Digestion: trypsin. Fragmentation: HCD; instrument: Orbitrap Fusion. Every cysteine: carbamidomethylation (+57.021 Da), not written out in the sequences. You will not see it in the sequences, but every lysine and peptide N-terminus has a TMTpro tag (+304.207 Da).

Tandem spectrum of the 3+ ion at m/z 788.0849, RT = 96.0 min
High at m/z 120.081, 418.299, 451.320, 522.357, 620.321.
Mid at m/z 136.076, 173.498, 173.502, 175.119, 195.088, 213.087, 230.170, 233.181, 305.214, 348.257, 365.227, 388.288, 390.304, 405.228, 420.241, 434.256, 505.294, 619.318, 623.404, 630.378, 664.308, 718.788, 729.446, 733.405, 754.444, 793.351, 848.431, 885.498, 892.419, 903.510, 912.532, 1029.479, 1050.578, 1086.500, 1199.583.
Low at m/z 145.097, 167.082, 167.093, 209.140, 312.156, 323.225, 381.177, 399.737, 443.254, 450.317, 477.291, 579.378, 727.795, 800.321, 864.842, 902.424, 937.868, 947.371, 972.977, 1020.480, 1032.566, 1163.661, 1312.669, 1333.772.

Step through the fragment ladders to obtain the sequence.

Charge 3+ and m/z 788.0849 put the neutral mass of the precursor at 2361.233 Da.

y series, read from the C-terminus, starting from water plus a proton (19.018):
y1 175.119: +156.101 = R
y3 405.228: +230.109 = possibly E + T, or M + V
y? 664.308: +259.080 = possibly C(+57.02) + V, or M + Q
y? 793.351: +129.043 = E
y? 892.419: +99.068 = V
y? 1029.479: +137.060 = H
y? 1086.500: +57.021 = G
y? 1199.583: +113.083 = L/I
y? 1312.669: +113.086 = L/I
MH+ - last y ion: 1049.57 = unidentified residues

With a proton (1.007) as the starting point, the b ladder from the N-terminus reads:
b1 418.299: +417.292 = L/I with the terminal +304.21
b3 630.378: +212.079 = possibly D + P
b4 729.446: +99.068 = V
b6 903.510: +174.064 = a mass that would fit S + S
b7 1050.578: +147.068 = F
b8 1163.661: +113.083 = L/I
b10 1333.772: +170.111 = possibly A + V, or G + L/I

These singly charged ions give only part of the sequence: L{212.079}V{174.064}FLLGHVE{259.080}{230.109}R. Read L as L or I.

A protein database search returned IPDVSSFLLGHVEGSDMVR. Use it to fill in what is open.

212.079 Da is PD, whose residues add up to 212.080.
174.064 Da is SS, whose residues add up to 174.064.
259.080 Da is GSD, whose residues add up to 259.080.
230.109 Da is MV, whose residues add up to 230.109.
Its calculated mass is 2361.232 Da, and the precursor gives 2361.233.

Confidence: 0.99
Identified fragments:
ion	m/z
immonium F	120.081
internal GH-CO	167.093
y(1)	175.119
internal GH	195.088
internal PD	213.087
tag ion	305.214
internal PDV	312.156
a(1)	390.304
y(3)	405.228
b(1)	418.299
b(3)	630.378
y(6)	664.308
b(4)	729.446
y(7)	793.351
b(6)-H2O	885.498
y(8)	892.419
b(6)	903.510
y(18)++	972.977
y(9)	1029.479
b(7)-H2O	1032.566
b(7)	1050.578
y(10)	1086.500
b(8)	1163.661
y(11)	1199.583
y(12)	1312.669
b(10)	1333.772